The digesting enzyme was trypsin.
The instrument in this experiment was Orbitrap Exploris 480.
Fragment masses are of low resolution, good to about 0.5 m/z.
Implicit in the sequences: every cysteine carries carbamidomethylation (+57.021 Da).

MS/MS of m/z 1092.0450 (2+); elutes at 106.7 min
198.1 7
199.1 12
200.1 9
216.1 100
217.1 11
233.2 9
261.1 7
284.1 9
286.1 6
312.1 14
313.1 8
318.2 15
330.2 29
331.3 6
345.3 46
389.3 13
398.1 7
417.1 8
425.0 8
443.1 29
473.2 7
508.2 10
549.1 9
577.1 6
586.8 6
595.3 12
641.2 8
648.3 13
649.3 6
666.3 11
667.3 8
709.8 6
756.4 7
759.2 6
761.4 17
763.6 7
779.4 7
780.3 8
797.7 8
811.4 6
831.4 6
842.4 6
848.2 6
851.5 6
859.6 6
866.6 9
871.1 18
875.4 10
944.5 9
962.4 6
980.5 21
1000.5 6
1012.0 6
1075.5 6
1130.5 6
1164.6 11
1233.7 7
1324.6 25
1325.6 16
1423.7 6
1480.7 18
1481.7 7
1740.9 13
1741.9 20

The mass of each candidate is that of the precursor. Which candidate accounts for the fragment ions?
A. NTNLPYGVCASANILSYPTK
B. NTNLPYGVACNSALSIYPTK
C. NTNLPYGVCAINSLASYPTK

Option C.

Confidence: confident, 99%
Fragment annotation: {"b2-H2O": 198.1, "b2-NH3": 199.1, "b2": 216.1, "b3-H2O": 312.1, "b3": 330.2, "y3": 345.3, "b4": 443.1, "y4": 508.2, "y5": 595.3, "y6-H2O": 648.3, "y6": 666.3, "y7-H2O": 761.4, "y7": 779.4, "a8": 831.4, "b8-NH3": 842.4, "y8": 866.6, "y16++": 871.1, "y9-H2O": 962.4, "y9": 980.5, "y10-H2O": 1075.5, "y11": 1164.6, "y12": 1324.6, "y12 isotope": 1325.6, "y13": 1423.7, "y14": 1480.7, "y14 isotope": 1481.7, "y16": 1740.9}